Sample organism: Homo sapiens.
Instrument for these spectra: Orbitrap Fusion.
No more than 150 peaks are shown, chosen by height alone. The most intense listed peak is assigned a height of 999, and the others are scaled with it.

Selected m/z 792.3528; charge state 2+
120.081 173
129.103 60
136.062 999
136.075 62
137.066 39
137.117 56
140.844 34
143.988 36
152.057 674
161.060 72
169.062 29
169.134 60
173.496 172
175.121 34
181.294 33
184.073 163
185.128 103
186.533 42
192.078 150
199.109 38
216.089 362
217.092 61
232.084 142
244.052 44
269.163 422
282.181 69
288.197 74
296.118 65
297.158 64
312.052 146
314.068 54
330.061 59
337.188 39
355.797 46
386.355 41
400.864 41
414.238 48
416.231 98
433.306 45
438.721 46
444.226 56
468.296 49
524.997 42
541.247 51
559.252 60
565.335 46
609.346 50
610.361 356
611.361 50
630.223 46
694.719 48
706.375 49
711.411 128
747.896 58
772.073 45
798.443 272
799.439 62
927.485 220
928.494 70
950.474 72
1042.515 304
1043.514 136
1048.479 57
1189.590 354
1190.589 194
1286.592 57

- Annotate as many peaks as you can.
  y1 +R[+10.0083] 185.13; y3 +QT 414.24; y5 +PV 610.36; y6 +T 711.41; y7 +S 798.44; y8 +E 927.49; y9 +D 1042.52; y10 +F 1189.59; b3-H3PO4 184.07; b4-H3PO4 297.16; b5-H3PO4 444.23; b6-H3PO4 559.25; immonium F 120.08; y5 isotope 611.36; y7 isotope 799.44; y8 isotope 928.49; y9 isotope 1043.51; y10 isotope 1190.59

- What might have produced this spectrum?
  1) GS[+79.9663]GIFDESTPVQTR[+10.0083] - very high

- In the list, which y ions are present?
  y1, y3, y5, y6, y7, y8, y9 and y10.